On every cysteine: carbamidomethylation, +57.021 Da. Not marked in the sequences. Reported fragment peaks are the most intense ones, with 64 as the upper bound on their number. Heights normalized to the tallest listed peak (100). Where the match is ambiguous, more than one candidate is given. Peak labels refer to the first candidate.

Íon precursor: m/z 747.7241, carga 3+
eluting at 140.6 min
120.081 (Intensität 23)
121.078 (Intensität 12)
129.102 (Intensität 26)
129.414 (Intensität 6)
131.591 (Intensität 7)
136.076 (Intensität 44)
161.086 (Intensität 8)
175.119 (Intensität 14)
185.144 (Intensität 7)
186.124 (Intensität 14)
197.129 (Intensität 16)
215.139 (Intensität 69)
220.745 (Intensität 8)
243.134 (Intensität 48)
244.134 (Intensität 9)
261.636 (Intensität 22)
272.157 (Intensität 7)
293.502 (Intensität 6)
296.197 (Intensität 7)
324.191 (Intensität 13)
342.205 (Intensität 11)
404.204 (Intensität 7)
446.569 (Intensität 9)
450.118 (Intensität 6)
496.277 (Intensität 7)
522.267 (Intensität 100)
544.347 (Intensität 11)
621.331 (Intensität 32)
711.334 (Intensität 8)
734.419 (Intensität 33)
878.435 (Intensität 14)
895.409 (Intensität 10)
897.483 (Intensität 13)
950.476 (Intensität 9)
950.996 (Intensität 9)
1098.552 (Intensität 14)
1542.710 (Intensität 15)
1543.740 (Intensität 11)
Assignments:
imm F	120.081
imm Y	136.076
y1	175.119
int(GK)	186.124
int(VP)	197.129
a2	215.139
b2	243.134
y4++	261.636
b3-H2O	324.191
b3	342.205
b5-H2O	496.277
y4	522.267
y5	621.331
y6	734.419
y7	897.483
y18++	950.476
y10	1098.552
Proposed sequence: ELVATGKPEAFGGSYLVPSYR
Certainty: 90%
Modifications: none; Molecular formula: C103H157N25O31; Mass error: +1.2 ppm; Bond coverage: 8 of 20; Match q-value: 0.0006; Source protein: 33 kDa subunit of oxygen evolving system of photosystem II (LOC112290635, A0A2K1JMQ6); Residues: 211-231; Neutral mass: 2240.150 Da

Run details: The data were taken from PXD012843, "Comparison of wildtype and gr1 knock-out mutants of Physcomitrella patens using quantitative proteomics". The sample derives from Physcomitrium patens. Sample details: material: protonema; treatment: low light; mixed genotypes: wild type background (plastid roGFP2 sensor line) and gr1 knockout. Protease for the digest: trypsin. Peptides were fragmented with HCD and the spectra were recorded on Q Exactive.